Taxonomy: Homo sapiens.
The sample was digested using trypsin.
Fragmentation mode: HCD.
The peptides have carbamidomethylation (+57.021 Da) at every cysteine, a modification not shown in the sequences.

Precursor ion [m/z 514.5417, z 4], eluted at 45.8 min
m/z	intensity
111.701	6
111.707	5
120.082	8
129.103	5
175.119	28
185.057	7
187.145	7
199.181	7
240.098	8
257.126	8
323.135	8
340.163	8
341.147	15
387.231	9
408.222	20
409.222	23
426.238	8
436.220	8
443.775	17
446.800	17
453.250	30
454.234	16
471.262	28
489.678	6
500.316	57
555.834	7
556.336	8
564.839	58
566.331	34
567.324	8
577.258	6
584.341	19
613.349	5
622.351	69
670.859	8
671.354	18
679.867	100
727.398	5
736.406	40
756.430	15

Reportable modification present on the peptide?
Modifications to report: none.

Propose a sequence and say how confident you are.
QQTIILDDELIQWKRR
Estimated confidence: 99%

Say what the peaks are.
y1	175.119
y5^2+	387.231
y6^2+	443.775
y7^2+	500.316
y8^2+	564.839
y9^2+	622.351
y10^2+	679.867
y11^2+	736.406
b2	257.126
b4	471.262
b5	584.341
y5-NH3	756.430
y8-H2O^2+	555.834
y9-H2O^2+	613.349
y10-H2O^2+	670.859
y10-NH3^2+	671.354
y11-H2O^2+	727.398
b2-NH3	240.098
b3-H2O	340.163
b3-NH3	341.147
b4-H2O	453.250
b4-NH3	454.234
b5-H2O	566.331
b5-NH3	567.324
y8-H2O^2+ isotope	556.336

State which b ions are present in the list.
b2, b4 and b5.

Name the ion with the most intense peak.
Peak at m/z 679.867, assigned y10^2+: the last 10 residues (DDELIQWKRR), charge 2+.